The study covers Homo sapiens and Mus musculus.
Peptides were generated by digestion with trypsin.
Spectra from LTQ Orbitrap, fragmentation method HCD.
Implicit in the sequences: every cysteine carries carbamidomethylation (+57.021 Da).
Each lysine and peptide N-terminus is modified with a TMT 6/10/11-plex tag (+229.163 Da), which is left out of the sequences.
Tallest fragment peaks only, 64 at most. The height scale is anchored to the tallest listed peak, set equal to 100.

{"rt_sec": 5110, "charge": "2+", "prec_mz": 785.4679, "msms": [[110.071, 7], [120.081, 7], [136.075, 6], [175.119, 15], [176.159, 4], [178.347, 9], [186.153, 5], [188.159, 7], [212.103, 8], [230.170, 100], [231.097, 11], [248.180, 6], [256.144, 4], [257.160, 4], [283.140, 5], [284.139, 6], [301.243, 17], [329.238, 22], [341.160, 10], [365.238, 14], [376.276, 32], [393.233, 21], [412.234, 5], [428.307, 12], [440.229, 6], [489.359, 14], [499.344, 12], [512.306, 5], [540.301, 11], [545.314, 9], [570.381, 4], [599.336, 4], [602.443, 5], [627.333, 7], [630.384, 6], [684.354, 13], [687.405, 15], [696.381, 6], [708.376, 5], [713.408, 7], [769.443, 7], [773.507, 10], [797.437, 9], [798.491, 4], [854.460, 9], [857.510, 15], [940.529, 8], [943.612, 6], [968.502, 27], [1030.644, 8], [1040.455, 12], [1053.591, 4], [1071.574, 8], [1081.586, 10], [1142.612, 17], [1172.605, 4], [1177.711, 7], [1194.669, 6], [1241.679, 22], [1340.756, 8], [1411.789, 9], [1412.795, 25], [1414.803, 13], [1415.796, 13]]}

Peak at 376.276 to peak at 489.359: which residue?
The spacing of 113.083 matches leucine or isoleucine (L/I), whose residue mass is 113.084.

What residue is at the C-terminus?
Lysine (K).

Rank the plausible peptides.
{"YFSGLGNIIK": "90%"}

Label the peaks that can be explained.
cleaved tag 230.170
y1 376.276
b7 968.502
b1 393.233
a1 365.238
y2 489.359
b4 684.354
b2 540.301
y5 773.507
b8 1081.586
b6 854.460
b5 797.437
y8 1030.644
b3 627.333
Imm-F 120.081
a5 769.443
y9 1177.711
Imm-Y 136.075
y7 943.612
b9 1194.669
a2 512.306
y3 602.443
a8 1053.591
a3 599.336
Likely also present: VVAMGVAPWGVVR [z=2] - y1 175.119, b2 428.307, b3 499.344, b4 630.384, b5 687.405, y6 713.408, b7 857.510, y9 940.529, y10 1071.574, y11 1142.612, y12 1241.679